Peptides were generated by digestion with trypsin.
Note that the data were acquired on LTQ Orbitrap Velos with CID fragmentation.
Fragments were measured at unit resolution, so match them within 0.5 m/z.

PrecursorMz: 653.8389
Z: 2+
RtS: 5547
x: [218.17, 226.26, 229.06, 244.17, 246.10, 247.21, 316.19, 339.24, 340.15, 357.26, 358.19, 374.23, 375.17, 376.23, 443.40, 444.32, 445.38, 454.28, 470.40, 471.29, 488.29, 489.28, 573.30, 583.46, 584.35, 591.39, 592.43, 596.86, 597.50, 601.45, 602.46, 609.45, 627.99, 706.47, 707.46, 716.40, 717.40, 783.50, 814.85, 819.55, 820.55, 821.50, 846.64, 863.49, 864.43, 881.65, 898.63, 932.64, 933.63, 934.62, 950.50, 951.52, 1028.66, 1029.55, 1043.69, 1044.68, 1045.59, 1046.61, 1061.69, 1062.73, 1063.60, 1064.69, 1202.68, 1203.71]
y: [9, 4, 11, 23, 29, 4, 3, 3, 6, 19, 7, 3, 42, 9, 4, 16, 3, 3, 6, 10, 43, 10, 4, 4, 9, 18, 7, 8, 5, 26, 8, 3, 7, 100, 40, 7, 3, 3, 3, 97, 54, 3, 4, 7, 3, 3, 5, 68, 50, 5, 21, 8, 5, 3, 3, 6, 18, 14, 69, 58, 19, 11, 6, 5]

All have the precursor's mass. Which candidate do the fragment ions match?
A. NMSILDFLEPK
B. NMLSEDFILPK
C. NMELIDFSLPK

Choice C (NMELIDFSLPK).

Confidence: very high
Fragment matches: 244.17 y2, 357.26 y3, 444.32 y4, 591.39 y5, 706.47 y6, 819.55 y7, 932.64 y8, 1061.69 y9, 596.86 y10^2, 246.10 b2, 375.17 b3, 488.29 b4, 601.45 b5, 716.40 b6, 863.49 b7, 950.50 b8, 1063.60 b9, 226.26 y2-H2O, 339.24 y3-H2O, 1043.69 y9-H2O, 1044.68 y9-NH3, 229.06 b2-NH3, 470.40 b4-H2O, 471.29 b4-NH3, 583.46 b5-H2O, 584.35 b5-NH3, 1045.59 b9-H2O, 218.17 a2, 376.23 b3+i, 445.38 y4+i, 489.28 b4+i, 592.43 y5+i, 602.46 b5+i, 707.46 y6+i, 717.40 b6+i, 820.55 y7+i, 864.43 b7+i, 933.63 y8+i, 951.52 b8+i, 1046.61 b9-H2O+i, 1062.73 y9+i, 1064.69 b9+i